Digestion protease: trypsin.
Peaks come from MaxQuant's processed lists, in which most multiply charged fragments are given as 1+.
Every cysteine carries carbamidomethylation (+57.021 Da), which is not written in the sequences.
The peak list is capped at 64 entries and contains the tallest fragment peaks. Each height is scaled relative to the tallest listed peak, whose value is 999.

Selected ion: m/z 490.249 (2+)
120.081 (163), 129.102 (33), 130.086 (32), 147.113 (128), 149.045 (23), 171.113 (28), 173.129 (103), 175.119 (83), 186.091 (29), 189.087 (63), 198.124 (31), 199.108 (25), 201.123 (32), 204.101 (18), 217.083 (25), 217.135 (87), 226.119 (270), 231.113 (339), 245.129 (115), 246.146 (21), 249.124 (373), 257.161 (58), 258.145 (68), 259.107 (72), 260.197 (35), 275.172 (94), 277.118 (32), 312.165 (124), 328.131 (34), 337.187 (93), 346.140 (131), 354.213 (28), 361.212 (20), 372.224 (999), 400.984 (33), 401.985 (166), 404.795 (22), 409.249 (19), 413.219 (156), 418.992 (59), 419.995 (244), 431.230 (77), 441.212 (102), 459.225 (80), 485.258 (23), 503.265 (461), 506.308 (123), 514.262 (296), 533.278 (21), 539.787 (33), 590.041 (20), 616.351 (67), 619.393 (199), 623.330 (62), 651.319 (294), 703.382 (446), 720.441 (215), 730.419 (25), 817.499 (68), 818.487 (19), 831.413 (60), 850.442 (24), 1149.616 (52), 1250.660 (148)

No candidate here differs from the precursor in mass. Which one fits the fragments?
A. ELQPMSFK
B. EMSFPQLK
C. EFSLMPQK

Option C.

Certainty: near certain
Ions assigned:
| m/z | ion |
|---|---|
| 147.113 | y1 |
| 275.172 | y2 |
| 372.224 | y3 |
| 503.265 | y4 |
| 616.351 | y5 |
| 703.382 | y6 |
| 850.442 | y7 |
| 277.118 | b2 |
| 129.102 | y1-H2O |
| 130.086 | y1-NH3 |
| 257.161 | y2-H2O |
| 258.145 | y2-NH3 |
| 354.213 | y3-H2O |
| 485.258 | y4-H2O |
| 259.107 | b2-H2O |
| 346.140 | b3-H2O |
| 459.225 | b4-H2O |
| 249.124 | a2 |
| 173.129 | int(SL-CO) |
| 198.124 | int(PQ-CO) |
| 201.123 | int(SL) |
| 226.119 | int(PQ) |
| 120.081 | F immonium |